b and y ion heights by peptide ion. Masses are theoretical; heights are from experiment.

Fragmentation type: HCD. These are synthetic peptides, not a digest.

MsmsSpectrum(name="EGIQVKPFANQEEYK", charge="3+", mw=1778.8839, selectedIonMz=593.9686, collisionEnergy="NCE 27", MZ=[1253.62, 1125.52, 1028.47, 970.54, 825.93, 817.40, 810.36, 797.42, 740.88, 696.32, 676.85, 655.38, 627.31, 568.26, 563.26, 527.28, 441.20, 439.22, 428.21, 405.69, 348.66, 310.18, 300.16, 187.07, 147.11], ab=[3, 58, 8, 2, 16, 1, 43, 12, 69, 24, 57, 3, 100, 27, 54, 4, 3, 9, 5, 7, 2, 29, 7, 18, 10], ann=["y10", "y9", "y8", "b9", "y14^2", "b14^2", "y6", "y13^2", "y12^2", "y5", "y11^2", "b6", "y10^2", "y4", "y9^2", "b5", "y7^2", "y3", "b4", "y6^2", "y5^2", "y2", "b3", "b2", "y1"])

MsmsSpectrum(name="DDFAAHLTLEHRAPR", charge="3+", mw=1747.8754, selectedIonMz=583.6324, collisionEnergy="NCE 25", MZ=[1113.52, 759.92, 686.38, 650.87, 615.35, 546.82, 520.20, 490.28, 449.17, 378.13, 343.21, 318.69, 231.06, 175.12], ab=[13, 31, 67, 100, 95, 40, 8, 21, 15, 26, 5, 36, 20, 13], ann=["b10", "y13^2", "y12^2", "y11^2", "y10^2", "y9^2", "b5", "y8^2", "b4", "b3", "y3", "y5^2", "b2", "y1"])

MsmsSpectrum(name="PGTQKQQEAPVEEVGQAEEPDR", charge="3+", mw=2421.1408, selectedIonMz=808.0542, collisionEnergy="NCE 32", MZ=[1454.68, 1357.62, 1258.55, 1164.60, 1129.51, 1000.47, 968.48, 901.40, 897.44, 844.38, 768.40, 761.38, 727.84, 716.32, 711.85, 647.33, 645.28, 640.34, 582.80, 533.27, 516.24, 512.28, 484.74, 387.20, 384.19, 256.13, 175.12, 155.08], ab=[9, 5, 23, 5, 15, 23, 44, 100, 9, 14, 6, 5, 8, 33, 21, 12, 21, 4, 5, 14, 14, 6, 13, 31, 9, 6, 22, 10], ann=["y13", "y12", "y11", "b11", "y10", "y9", "b9", "y8", "b8", "y7", "b7", "b14^2", "y13^2", "y6", "b13^2", "b12^2", "y5", "b6", "b11^2", "b10^2", "y4", "b5", "b9^2", "y3", "b4", "b3", "y1", "b2"])

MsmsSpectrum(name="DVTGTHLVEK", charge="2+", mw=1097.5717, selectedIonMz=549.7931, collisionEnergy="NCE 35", MZ=[884.48, 783.44, 724.36, 625.37, 611.28, 492.28, 488.31, 442.75, 392.22, 375.22, 363.71, 316.15, 313.19, 276.16, 215.10, 147.11], ab=[100, 54, 15, 26, 7, 7, 14, 83, 11, 15, 6, 9, 11, 19, 59, 70], ann=["y8", "y7", "b7", "y5", "b6", "y9^2", "y4", "y8^2", "y7^2", "y3", "y6^2", "b3", "y5^2", "y2", "b2", "y1"])

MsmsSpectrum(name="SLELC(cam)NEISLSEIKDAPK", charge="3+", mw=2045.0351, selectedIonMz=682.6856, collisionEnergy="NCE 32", MZ=[1603.80, 1443.77, 1329.73, 1200.68, 1087.60, 1046.48, 1000.57, 959.45, 923.47, 887.48, 858.95, 846.37, 802.40, 800.45, 722.39, 717.32, 671.41, 665.37, 603.28, 600.85, 558.32, 544.30, 500.79, 444.25, 443.25, 430.23, 336.21, 330.17, 315.20, 244.17, 201.12, 147.11], ab=[3, 9, 6, 23, 67, 2, 16, 2, 30, 37, 31, 3, 49, 10, 27, 3, 11, 10, 3, 15, 14, 17, 4, 6, 5, 13, 1, 52, 20, 37, 100, 8], ann=["y14", "y13", "y12", "y11", "y10", "b9", "y9", "b8", "y16^2", "y8", "y15^2", "b7", "y14^2", "y7", "y13^2", "b6", "y6", "y12^2", "b5", "y11^2", "y5", "y10^2", "y9^2", "y8^2", "b4", "y4", "y6^2", "b3", "y3", "y2", "b2", "y1"])

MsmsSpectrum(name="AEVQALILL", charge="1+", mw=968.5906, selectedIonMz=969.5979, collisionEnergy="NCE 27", MZ=[838.50, 725.42, 670.45, 612.34, 499.25, 471.35, 428.21, 358.27, 300.16, 245.19, 201.09], ab=[15, 58, 1, 100, 49, 1, 17, 1, 10, 3, 8], ann=["b8", "b7", "y6", "b6", "b5", "y4", "b4", "y3", "b3", "y2", "b2"])

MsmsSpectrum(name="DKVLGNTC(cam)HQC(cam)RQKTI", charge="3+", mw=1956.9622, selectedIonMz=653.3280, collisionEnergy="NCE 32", MZ=[1070.55, 863.42, 857.93, 808.39, 805.43, 751.85, 723.34, 467.25, 343.20, 244.13, 233.15], ab=[8, 9, 76, 100, 8, 74, 9, 7, 28, 33, 9], ann=["y8", "b14^2", "y14^2", "y13^2", "y6", "y12^2", "y11^2", "y7^2", "b3", "b2", "y2"])

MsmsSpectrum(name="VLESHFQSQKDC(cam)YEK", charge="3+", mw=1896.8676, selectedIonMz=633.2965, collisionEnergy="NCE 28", MZ=[1332.59, 1057.46, 899.91, 843.36, 842.37, 841.42, 778.84, 735.33, 714.28, 666.80, 599.25, 566.29, 529.23, 342.20, 213.16, 147.11], ab=[2, 3, 37, 100, 5, 2, 30, 15, 7, 8, 2, 2, 2, 2, 24, 7], ann=["y10", "y8", "y14^2", "y13^2", "y6", "b7", "y12^2", "y11^2", "y5", "y10^2", "y4", "b5", "y8^2", "b3", "b2", "y1"])